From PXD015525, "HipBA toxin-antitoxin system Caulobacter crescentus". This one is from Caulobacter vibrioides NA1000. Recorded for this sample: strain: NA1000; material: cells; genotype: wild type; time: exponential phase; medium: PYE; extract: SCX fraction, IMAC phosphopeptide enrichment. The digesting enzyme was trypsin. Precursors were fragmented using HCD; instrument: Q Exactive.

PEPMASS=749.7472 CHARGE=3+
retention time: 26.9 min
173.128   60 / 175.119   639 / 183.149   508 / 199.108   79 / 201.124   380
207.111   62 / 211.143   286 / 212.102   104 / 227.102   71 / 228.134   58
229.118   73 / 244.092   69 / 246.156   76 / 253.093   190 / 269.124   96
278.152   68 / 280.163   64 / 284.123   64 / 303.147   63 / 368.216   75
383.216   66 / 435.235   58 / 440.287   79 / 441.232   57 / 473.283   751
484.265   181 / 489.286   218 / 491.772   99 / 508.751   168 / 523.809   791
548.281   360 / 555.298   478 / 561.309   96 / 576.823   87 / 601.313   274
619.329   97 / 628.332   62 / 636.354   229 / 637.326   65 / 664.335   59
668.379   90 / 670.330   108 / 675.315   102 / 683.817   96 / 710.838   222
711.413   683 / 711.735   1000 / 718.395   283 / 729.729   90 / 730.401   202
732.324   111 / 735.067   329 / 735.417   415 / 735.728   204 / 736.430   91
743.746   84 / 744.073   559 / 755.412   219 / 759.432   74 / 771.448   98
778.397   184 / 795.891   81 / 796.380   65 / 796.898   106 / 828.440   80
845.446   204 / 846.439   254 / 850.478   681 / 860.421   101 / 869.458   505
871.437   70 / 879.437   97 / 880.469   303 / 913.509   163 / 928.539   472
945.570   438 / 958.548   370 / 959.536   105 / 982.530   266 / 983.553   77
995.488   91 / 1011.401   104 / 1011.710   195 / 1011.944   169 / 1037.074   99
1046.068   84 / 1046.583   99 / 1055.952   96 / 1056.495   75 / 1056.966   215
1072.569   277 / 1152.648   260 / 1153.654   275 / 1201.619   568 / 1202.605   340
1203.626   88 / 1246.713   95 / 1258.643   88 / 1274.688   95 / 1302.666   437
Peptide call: DLYRPLSLNETPIVFTGRR (high, 99%)
Intensity explained: 47% | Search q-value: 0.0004 | Neutral mass: 2246.220 Da | Order not shown by the fragments: D1-L2, P5-S7, P12-I13, T16-R18
Fragment assignments:
ion	m/z
y1	175.119
internal PL-CO	183.149
internal TP	199.108
a2	201.124
internal PL	211.143
internal LN	228.134
b2	229.118
internal NE	244.092
y6++	368.216
internal ETPI	441.232
y8++	473.283
y4	489.286
y9++	523.809
b4	548.281
b10++	601.313
y5-NH3	619.329
y5	636.354
y6-NH3	718.395
y6	735.417
prec-H2O+++	743.746
prec-NH3+++	744.073
b7	845.446
y15++	850.478
y16++	928.539
y8	945.570
b8	958.548
b9	1072.569
b10	1201.619
b11	1302.666